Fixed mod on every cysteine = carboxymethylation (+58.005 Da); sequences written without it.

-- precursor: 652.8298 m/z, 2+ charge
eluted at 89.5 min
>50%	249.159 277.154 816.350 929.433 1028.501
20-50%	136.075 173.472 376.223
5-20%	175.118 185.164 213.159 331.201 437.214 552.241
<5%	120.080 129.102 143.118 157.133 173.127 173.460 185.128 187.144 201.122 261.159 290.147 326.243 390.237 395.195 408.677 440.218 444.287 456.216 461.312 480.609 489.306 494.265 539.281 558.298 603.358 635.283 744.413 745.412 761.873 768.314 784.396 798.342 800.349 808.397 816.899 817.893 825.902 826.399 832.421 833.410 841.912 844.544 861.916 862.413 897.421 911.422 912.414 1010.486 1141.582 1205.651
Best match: YLVLYTDFDR (99%)
Molecular formula: C62H89N13O18; Bond coverage: 8 of 9; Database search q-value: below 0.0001; Neutral mass: 1303.645 Da; Residues whose order the peaks leave open: Y5-T6
Peak assignments:
m/z 120.08: F immonium
m/z 136.08: Y immonium
m/z 175.12: y1
m/z 185.16: int LV-CO
m/z 213.16: int LV
m/z 249.16: a2
m/z 277.15: b2
m/z 290.15: y2
m/z 326.24: int LVL
m/z 376.22: b3
m/z 408.68: y6^2+
m/z 437.21: y3
m/z 456.22: y7-H2O^2+
m/z 461.31: a4
m/z 489.31: b4
m/z 552.24: y4
m/z 635.28: y5-H2O
m/z 798.34: y6-H2O
m/z 816.35: y6
m/z 911.42: y7-H2O
m/z 912.41: y7-NH3
m/z 929.43: y7
m/z 1010.49: y8-H2O
m/z 1028.50: y8
m/z 1141.58: y9

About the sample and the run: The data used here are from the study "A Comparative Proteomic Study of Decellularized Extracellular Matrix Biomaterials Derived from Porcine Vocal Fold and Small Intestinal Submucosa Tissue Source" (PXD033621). The biological source of the sample is Sus scrofa. Experimental condition: material: vocal fold; treatment: decellularized. Proteins were proteolysed with trypsin. Analysis was carried out on Orbitrap Fusion.